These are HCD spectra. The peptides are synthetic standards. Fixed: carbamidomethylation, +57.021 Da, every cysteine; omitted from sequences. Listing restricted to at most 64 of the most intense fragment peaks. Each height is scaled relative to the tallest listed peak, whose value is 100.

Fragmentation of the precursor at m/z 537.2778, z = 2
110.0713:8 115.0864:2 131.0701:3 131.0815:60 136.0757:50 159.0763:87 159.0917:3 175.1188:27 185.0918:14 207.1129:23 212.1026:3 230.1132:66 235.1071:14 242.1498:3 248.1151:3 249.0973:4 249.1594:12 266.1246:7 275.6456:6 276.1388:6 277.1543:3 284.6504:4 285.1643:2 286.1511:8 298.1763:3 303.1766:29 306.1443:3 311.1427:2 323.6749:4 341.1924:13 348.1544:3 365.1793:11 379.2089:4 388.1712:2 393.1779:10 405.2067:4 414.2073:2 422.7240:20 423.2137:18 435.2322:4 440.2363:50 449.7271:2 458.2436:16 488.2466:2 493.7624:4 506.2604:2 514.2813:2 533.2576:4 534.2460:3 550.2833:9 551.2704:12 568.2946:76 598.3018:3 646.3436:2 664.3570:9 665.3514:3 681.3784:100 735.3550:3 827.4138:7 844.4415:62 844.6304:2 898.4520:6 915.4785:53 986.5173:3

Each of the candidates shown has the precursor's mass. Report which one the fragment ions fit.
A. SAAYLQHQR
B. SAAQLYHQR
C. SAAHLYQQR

A.

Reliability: confident, 99%
Annotation:
ion	m/z
immonium H	110.0713
a2	131.0815
immonium Y	136.0757
b2	159.0763
y1	175.1188
internal AY-CO	207.1129
b3-H2O	212.1026
b3	230.1132
internal AY	235.1071
internal LQ	242.1498
internal YL-CO	249.1594
internal QH	266.1246
y4-NH3 2+	276.1388
internal YL	277.1543
y4 2+	284.6504
y2-H2O	285.1643
y2-NH3	286.1511
y2	303.1766
internal AAY	306.1443
y5 2+	341.1924
a4	365.1793
internal LQH	379.2089
b4	393.1779
y6-NH3 2+	414.2073
y6 2+	422.7240
y3-NH3	423.2137
y3	440.2363
y7-NH3 2+	449.7271
y7 2+	458.2436
b5-H2O	488.2466
y8 2+	493.7624
b5	506.2604
y4-H2O	550.2833
y4-NH3	551.2704
y4	568.2946
y5-NH3	664.3570
y5	681.3784
y6-NH3	827.4138
y6	844.4415
y7-NH3	898.4520
y7	915.4785
y8	986.5173